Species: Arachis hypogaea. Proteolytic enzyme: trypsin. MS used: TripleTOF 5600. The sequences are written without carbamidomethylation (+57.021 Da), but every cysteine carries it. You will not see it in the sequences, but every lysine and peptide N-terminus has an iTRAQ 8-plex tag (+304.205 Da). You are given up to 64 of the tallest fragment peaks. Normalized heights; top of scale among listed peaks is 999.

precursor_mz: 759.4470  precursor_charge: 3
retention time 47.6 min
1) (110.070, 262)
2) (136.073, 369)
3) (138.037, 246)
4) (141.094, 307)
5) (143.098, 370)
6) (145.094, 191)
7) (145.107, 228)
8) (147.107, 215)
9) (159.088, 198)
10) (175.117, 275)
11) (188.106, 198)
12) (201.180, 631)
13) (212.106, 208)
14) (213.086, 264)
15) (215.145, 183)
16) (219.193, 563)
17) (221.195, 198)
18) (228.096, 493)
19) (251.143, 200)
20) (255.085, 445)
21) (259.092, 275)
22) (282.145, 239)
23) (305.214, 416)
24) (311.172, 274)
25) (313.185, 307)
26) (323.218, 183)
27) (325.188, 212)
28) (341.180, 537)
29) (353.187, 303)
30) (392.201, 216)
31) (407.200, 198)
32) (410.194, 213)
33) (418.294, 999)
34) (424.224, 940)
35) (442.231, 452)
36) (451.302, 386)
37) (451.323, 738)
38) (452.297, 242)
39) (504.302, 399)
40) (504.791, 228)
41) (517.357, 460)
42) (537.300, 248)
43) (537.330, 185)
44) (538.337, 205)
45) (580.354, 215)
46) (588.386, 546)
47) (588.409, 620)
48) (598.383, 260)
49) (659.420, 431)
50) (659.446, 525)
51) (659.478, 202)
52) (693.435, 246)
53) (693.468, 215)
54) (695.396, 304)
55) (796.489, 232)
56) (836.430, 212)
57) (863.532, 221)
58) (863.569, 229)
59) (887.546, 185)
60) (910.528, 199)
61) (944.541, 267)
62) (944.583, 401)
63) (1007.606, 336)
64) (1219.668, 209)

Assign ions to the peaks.
b1 (418.294) | y1 (451.323) | b3 (588.409) | b4 (659.446) | b2 (517.357) | whole tag (305.214) | b7 (944.583) | y7^2+ (504.302) | y11^2+ (695.396) | y2 (598.383) | y4 (796.489) | y9 (1219.668) | PGG internal (212.106) | y6 (910.528) | b6 (887.546)

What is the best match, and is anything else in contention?
LVAAIDGLPDPGGPTFK [very strong]

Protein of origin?
UPF0603 protein (Ahy_B09g096649, A0A444XLM2), residues 228 to 244; the same sequence is also encoded elsewhere (other genes: 1).

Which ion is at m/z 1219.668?
The ion y9 accounts for m/z 1219.668: the last 9 residues (PDPGGPTFK), charge 1+.